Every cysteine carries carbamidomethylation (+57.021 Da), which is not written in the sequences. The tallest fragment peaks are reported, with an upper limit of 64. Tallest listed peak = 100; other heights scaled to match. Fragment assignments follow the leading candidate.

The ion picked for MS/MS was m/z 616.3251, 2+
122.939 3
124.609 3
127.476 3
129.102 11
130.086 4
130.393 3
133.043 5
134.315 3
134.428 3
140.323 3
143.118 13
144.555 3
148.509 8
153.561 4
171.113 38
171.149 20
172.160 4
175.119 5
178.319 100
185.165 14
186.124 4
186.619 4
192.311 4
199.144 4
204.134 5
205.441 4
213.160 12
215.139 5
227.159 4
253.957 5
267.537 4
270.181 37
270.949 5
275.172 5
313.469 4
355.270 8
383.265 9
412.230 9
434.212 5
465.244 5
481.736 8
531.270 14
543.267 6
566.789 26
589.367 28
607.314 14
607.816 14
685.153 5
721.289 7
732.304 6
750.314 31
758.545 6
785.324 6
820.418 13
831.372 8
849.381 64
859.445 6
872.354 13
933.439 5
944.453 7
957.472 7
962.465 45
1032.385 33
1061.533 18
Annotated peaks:
ion	m/z
y2	204.134
y3	275.172
y4	412.230
y7	750.314
y8	849.381
y9	962.465
y9(2+)	481.736
y10	1061.533
y10(2+)	531.270
y11(2+)	566.789
b2	171.113
b3	270.181
b4	383.265
b8	820.418
b9	957.472
b11(2+)	543.267
y1-H2O	129.102
y1-NH3	130.086
y2-H2O	186.124
y7-H2O	732.304
y8-H2O	831.372
y9-H2O	944.453
a2	143.118
a4	355.270
precursor-H2O(2+)	607.314
precursor-NH3(2+)	607.816
int(VI-CO)	185.165
int(VI)	213.160
Likeliest peptide: VAVIVSNDHAGK with a sodium ion in place of a proton (+21.982 Da); the site is not settled
Confidence: probable, 90%
From protein: IgGFc-binding protein (FCGBP, Q9Y6R7)
Protein's organism: Homo sapiens
Measured neutral mass: 1230.636 Da

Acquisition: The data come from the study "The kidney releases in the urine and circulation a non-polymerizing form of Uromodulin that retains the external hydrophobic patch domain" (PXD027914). The sample was prepared from Homo sapiens. Proteolytic enzyme: trypsin. These are HCD spectra.